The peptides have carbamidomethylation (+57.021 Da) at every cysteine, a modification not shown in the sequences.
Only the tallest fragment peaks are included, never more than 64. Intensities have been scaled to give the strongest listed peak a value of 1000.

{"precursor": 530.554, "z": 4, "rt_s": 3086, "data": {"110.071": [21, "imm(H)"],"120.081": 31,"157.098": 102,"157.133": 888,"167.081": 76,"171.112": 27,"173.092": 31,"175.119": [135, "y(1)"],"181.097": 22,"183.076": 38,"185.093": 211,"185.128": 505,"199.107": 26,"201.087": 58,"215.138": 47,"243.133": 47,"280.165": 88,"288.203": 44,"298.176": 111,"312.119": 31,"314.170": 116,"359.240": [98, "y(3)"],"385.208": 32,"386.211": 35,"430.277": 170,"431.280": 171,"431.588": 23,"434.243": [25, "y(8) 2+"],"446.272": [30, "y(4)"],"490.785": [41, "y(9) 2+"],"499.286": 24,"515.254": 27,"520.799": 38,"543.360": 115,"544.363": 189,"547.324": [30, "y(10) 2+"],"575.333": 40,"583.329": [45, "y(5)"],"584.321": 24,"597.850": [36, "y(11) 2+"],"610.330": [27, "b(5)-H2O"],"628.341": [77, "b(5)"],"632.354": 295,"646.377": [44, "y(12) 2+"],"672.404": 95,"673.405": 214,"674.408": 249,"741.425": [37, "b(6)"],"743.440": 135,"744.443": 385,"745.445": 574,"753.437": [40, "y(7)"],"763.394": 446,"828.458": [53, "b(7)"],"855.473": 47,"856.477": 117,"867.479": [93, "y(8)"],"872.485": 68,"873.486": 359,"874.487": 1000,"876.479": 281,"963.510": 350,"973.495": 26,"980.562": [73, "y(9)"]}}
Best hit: LREQTLSPTIINGLHSIAR [very likely]
Elemental formula: C92H159N29O28
Calculated monoisotopic mass: 2118.1909 Da
Explained intensity: 10%
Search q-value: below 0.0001
Protein match: Protein transport protein Sec31A (Sec31a, Q3UPL0)

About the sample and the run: Species in the dataset: Homo sapiens and Mus musculus. Conditions of this sample: strain: C57BL/6; material: cerebellum; genotype: wild type; extract: whole tissue lysate (8 M urea); method: Orbitrap Exploris 480. The proteins had been digested by trypsin. Fragmentation technique: HCD.